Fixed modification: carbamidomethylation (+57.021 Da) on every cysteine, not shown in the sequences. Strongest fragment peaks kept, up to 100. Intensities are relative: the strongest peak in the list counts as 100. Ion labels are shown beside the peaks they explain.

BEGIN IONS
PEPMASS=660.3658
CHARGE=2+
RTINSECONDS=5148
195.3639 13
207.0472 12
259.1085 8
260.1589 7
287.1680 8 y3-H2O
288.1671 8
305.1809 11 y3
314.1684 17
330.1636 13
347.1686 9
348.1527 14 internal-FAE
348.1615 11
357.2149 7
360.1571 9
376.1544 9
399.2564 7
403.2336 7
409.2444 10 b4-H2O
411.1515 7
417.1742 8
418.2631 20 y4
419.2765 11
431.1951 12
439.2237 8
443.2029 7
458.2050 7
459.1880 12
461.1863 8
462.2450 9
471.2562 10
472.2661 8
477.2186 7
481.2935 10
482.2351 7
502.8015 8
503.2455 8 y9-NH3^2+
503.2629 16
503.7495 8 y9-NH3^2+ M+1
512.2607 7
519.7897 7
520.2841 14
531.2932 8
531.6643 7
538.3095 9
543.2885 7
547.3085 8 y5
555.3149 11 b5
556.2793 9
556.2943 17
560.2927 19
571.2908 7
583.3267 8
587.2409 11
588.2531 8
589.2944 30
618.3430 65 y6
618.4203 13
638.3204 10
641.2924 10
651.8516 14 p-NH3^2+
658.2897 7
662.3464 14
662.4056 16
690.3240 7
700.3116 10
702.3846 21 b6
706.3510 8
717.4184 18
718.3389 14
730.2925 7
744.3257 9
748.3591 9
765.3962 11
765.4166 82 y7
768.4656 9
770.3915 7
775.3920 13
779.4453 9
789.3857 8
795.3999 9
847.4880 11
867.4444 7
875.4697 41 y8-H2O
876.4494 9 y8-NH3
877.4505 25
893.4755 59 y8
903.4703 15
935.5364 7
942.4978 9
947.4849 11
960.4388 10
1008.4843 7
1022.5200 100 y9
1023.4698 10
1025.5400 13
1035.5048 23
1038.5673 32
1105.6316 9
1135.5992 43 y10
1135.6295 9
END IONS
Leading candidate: ALLEQFAELASK (firm, 99%)
Formula: C60H98N14O19
Theoretical neutral mass: 1318.7133 Da
Error: +2.9 ppm
Backbone bonds with an ion: 8 of 11
Species: Schizosaccharomyces pombe

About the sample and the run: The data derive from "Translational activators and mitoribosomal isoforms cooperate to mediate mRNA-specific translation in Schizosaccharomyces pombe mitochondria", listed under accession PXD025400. This one is from Schizosaccharomyces pombe 927. The sample: material: mitochondria; extract: anti-cMyc immunoprecipitate. Digested with trypsin. Acquired on timsTOF Pro.